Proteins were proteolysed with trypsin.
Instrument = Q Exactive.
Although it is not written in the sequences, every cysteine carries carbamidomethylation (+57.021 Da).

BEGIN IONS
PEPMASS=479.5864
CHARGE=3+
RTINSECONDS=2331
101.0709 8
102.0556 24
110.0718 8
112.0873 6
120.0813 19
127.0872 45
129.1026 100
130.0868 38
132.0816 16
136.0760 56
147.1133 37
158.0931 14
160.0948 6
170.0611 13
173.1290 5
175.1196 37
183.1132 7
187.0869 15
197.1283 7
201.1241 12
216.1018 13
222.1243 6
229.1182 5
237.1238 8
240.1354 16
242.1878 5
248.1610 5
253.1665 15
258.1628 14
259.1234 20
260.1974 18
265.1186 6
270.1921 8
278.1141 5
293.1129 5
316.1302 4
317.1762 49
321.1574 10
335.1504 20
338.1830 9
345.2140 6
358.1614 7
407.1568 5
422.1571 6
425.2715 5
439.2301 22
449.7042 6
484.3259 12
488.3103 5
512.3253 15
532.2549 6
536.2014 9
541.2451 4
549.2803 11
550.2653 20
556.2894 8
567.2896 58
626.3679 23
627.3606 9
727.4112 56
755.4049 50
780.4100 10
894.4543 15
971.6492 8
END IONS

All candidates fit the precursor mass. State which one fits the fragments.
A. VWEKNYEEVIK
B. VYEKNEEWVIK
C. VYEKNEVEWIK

A, namely VWEKNYEEVIK. The counts of b and y ions that match are 5 for A, 2 for B and 2 for C.

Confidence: firm, 98%
Matched peaks: 102.0556 [E immonium], 129.1026 [y1-H2O], 130.0868 [y1-NH3], 136.0760 [Y immonium], 147.1133 [y1], 242.1878 [y2-H2O], 258.1628 [a2], 260.1974 [y2], 358.1614 [internal-EEV], 407.1568 [internal-NYE], 422.1571 [internal-YEE], 488.3103 [y4], 536.2014 [internal-NYEE], 567.2896 [y9-H2O++], 780.4100 [y6], 894.4543 [y7]